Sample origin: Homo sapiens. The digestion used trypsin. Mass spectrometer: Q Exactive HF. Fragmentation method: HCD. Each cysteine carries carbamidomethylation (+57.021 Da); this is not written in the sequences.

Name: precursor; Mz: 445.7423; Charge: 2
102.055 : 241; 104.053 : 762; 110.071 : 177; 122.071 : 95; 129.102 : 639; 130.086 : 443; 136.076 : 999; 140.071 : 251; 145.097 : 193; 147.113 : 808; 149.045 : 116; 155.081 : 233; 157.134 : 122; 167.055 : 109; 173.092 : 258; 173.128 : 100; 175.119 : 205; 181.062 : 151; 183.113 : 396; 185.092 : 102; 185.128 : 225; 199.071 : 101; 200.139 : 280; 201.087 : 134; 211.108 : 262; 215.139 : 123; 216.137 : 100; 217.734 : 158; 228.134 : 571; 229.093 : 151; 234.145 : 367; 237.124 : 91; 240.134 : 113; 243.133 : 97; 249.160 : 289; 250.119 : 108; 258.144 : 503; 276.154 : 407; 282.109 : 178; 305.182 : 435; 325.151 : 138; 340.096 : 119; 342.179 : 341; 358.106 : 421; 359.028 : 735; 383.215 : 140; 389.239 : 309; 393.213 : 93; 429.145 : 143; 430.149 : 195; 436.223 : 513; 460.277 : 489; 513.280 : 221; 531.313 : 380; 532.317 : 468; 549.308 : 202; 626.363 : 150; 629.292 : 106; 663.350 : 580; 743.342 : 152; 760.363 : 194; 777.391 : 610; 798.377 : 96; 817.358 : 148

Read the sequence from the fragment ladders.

Given a precursor m/z of 445.7423 and a charge of 2+, the neutral mass equals 889.470 Da.

From the C-terminus, the y series, with water plus one proton (19.018) as its origin:
y1 147.113: +128.095 = K
y2 234.145: +87.032 = S
y3 305.182: +71.037 = A
y4 436.223: +131.041 = M
y5 549.308: +113.085 = L/I
y6 663.350: +114.042 = N
y7 777.391: +114.041 = N
Last y -> MH+ (whole peptide): 113.09 = L/I

b ions, from the N-terminus, starting at a proton (1.007):
b2 228.134: +227.127 = possibly A + R, or L/I + N, or Q + V (order not shown)
b3 342.179: +114.045 = N

Spectrum assigned to LNNLMASK (calc. 889.469 Da). Caveat: nothing in these steps tells L from I.

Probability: 99%
Labelled peaks: 104.05 (imm(M)) | 129.10 (y1-H2O) | 130.09 (y1-NH3) | 147.11 (y1) | 200.14 (a2) | 211.11 (b2-NH3) | 216.14 (y2-H2O) | 228.13 (b2) | 234.15 (y2) | 305.18 (y3) | 325.15 (b3-NH3) | 342.18 (b3) | 436.22 (y4) | 549.31 (y5) | 663.35 (y6) | 760.36 (y7-NH3) | 777.39 (y7)